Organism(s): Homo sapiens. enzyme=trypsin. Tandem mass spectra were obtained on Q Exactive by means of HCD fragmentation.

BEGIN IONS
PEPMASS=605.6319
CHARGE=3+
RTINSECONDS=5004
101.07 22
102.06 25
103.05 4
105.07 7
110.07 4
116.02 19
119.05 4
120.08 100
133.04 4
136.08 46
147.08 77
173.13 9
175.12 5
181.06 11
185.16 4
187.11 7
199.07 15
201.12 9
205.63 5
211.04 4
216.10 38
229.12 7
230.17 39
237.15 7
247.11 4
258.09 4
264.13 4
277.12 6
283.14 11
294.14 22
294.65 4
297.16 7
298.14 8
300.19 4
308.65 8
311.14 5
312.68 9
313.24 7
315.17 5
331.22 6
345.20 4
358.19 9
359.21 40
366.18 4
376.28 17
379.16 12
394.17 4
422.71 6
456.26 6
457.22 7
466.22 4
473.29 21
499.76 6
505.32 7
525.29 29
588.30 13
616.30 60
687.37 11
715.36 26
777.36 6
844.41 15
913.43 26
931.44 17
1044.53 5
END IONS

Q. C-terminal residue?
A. Glutamine, written Q.

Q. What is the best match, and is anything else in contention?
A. [TMT6plex]-EPC[Carbamidomethyl]VESLVSQYFQ
Reliability: 0.99

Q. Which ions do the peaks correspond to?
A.
* 101.07 = immonium Q
* 102.06 = immonium E
* 120.08 = immonium F
* 133.04 = immonium C(cam)
* 136.08 = immonium Y
* 147.08 = y1
* 173.13 = internal SL-CO
* 187.11 = internal VS
* 201.12 = internal SL
* 216.10 = internal SQ
* 229.12 = internal VE
* 230.17 = whole tag
* 258.09 = internal PC[Carbamidomethyl]
* 277.12 = y2-NH3
* 283.14 = internal YF-CO
* 294.14 = y2
* 297.16 = internal VSQ-H2O
* 300.19 = internal SLV
* 311.14 = internal YF
* 315.17 = internal VSQ
* 331.22 = a1
* 359.21 = b1
* 379.16 = internal SQY
* 456.26 = b2
* 588.30 = a3
* 616.30 = b3
* 687.37 = a4
* 715.36 = b4
* 844.41 = b5
* 913.43 = b6-H2O
* 931.44 = b6
* 1044.53 = b7